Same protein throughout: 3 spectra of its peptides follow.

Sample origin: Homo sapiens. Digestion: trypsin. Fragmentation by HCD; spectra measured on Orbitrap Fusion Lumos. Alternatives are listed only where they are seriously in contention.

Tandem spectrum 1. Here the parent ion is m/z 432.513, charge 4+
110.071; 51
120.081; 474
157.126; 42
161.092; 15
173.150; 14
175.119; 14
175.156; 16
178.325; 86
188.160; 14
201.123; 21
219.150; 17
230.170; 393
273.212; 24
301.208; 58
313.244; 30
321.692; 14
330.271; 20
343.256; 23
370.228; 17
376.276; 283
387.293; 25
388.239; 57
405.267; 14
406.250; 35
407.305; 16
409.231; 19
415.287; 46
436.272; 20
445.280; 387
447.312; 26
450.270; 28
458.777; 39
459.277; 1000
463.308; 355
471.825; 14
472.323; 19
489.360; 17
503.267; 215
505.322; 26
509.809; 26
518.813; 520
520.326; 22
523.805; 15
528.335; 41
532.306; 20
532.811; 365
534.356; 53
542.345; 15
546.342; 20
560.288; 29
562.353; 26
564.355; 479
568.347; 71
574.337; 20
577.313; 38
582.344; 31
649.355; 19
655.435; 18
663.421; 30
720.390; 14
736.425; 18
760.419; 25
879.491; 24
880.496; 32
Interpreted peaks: {"imm. F": 120.081, "internal VT": 201.123, "whole tag": 230.170, "a1": 273.212, "b1": 301.208, "b2-H2O": 370.228, "y1": 376.276, "internal GK[TMT6plex]-CO": 387.293, "b2": 388.239, "internal GK[TMT6plex]": 415.287, "b5-H2O²⁺": 450.270, "b5²⁺": 459.277, "y2": 463.308, "b3": 503.267, "b6-H2O²⁺": 523.805, "b6²⁺": 532.811, "y3-H2O": 546.342, "b4": 560.288, "internal GK[TMT6plex]F": 562.353, "y3": 564.355, "b7²⁺": 582.344, "y4": 663.421}
Proposed sequence: [TMT6plex]-ASN[Deamidated]GK[TMT6plex]FVTSK[TMT6plex] 99%

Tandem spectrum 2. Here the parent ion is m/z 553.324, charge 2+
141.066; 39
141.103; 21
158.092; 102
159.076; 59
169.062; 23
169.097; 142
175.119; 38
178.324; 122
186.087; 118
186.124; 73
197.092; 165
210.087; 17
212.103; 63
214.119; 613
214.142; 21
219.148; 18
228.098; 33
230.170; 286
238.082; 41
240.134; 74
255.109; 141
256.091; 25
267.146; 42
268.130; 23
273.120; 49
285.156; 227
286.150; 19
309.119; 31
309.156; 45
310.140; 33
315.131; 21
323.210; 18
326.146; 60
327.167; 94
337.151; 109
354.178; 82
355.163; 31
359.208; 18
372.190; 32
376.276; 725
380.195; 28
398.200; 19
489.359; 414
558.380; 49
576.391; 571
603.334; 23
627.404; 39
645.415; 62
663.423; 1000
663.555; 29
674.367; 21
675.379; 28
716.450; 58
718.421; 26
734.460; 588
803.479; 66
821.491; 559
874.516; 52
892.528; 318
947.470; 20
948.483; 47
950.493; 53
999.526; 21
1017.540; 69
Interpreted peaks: {"internal AS-H2O": 141.066, "internal NA-CO": 158.092, "internal AS": 159.076, "internal NA": 186.087, "a2": 186.124, "b2-NH3": 197.092, "b2": 214.119, "whole tag": 230.170, "internal NAS-H2O": 255.109, "b3-H2O": 267.146, "b3-NH3": 268.130, "internal NAS": 273.120, "b3": 285.156, "y4-H2O²⁺": 323.210, "b4-H2O": 354.178, "b4-NH3": 355.163, "b4": 372.190, "y1": 376.276, "y2": 489.359, "y3-H2O": 558.380, "y3": 576.391, "y4-H2O": 645.415, "y4": 663.423, "y5-H2O": 716.450, "y5": 734.460, "y6-H2O": 803.479, "y6": 821.491, "y7-H2O": 874.516, "y7": 892.528}
Proposed sequence: VNASASSLK[TMT6plex] 99%

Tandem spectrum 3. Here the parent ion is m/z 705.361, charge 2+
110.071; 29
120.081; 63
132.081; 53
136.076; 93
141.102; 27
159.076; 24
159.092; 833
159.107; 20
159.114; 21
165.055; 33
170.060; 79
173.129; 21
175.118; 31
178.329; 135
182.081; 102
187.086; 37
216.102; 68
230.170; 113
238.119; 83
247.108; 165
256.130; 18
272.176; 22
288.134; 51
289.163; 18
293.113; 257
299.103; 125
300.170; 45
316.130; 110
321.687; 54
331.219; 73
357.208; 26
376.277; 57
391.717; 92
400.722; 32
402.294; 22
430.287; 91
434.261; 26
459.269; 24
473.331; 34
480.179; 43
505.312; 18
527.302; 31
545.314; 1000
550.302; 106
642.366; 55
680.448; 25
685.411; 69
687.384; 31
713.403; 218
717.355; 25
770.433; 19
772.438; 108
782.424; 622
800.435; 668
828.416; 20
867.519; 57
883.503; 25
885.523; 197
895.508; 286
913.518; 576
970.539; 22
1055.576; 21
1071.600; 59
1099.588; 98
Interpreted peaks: {"imm. Y": 136.076, "internal AS": 159.076, "imm. W": 159.092, "y1": 182.081, "whole tag": 230.170, "internal PAS-H2O": 238.119, "internal PAS": 256.130, "internal LW-CO": 272.176, "internal WE-CO": 288.134, "y2-H2O": 293.113, "internal LW": 300.170, "internal WE": 316.130, "b1": 331.219, "a2": 402.294, "b2": 430.287, "b3-H2O": 527.302, "b3": 545.314, "b4": 642.366, "a5": 685.411, "b5": 713.403, "a6": 772.438, "b6-H2O": 782.424, "b6": 800.435, "a7": 885.523, "b7-H2O": 895.508, "b7": 913.518}
Proposed sequence: [TMT6plex]-TVDPASLWEY 99%

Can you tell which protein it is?
Fascin (FSCN1, Q16658).

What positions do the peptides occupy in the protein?
VNASASSLK (33-41), ASNGKFVTSK (349-358), TVDPASLWEY (484-493).

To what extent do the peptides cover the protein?
That is 29 of 493 residues, so 6%.